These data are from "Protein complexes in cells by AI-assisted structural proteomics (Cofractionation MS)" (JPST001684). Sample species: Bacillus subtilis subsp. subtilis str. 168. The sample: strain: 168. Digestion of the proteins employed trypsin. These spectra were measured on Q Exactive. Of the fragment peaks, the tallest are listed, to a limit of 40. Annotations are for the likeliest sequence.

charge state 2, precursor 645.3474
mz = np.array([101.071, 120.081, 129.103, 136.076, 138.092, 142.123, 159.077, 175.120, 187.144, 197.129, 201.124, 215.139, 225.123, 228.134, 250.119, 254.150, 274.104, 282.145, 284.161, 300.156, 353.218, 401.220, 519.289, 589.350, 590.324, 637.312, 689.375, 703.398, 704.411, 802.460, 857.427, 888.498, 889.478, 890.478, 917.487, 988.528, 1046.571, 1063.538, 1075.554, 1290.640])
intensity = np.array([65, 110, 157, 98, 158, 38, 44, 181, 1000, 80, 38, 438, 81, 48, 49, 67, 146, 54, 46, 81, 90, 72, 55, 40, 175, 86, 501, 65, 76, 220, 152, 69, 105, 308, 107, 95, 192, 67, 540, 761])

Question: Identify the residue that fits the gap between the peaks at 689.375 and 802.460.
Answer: A difference of 113.085 is observed; it matches leucine or isoleucine (L/I), residue mass 113.084.

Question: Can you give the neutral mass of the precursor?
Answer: 1288.680 Da, calculated as (m/z − 1.00728) × 2.

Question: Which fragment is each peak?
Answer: {"imm. Q": 101.071, "imm. F": 120.081, "int. SA": 159.077, "y1+": 175.120, "a2+": 187.144, "b2-H2O+": 197.129, "int. IS": 201.124, "b2+": 215.139, "int. SAD": 274.104, "b3-H2O+": 284.161, "int. ADL": 300.156, "y6+": 689.375, "y7+": 802.460, "y8+": 917.487, "y9+": 988.528, "y10+": 1075.554}

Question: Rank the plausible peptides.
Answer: TISADLPFAQAR, firm, 99%

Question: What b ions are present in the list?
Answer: b2.